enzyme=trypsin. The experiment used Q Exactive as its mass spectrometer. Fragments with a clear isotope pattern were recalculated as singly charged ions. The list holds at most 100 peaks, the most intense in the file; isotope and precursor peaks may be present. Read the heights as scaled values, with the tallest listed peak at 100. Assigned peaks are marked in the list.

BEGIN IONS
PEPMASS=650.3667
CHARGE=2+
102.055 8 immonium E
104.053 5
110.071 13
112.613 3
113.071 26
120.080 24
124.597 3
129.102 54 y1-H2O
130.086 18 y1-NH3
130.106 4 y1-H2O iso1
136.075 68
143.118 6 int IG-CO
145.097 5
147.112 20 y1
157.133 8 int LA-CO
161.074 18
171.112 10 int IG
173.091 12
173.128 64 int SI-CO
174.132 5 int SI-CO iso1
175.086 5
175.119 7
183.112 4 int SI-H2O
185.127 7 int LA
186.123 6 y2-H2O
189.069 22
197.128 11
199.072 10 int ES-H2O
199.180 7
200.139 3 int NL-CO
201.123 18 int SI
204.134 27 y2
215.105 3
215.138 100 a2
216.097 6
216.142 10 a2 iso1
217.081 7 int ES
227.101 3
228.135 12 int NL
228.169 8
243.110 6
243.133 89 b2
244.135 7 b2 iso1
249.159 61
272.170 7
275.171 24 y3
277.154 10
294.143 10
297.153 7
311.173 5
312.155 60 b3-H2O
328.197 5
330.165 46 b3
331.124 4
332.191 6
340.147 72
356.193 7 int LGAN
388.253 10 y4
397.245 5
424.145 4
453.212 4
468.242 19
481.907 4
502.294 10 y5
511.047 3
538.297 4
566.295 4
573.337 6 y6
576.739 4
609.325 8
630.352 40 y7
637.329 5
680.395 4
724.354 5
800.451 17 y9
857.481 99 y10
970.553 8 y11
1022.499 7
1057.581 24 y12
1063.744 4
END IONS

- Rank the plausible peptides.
  #1 LESIGGLGANLAGK (prob. 0.99)

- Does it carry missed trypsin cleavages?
  No, none.

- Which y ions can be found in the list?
  y1, y2, y3, y4, y5, y6, y7, y9, y10, y11 and y12.

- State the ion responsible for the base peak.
  It is a2 at m/z 215.138: the first 2 residues (LE), charge 1+, minus CO.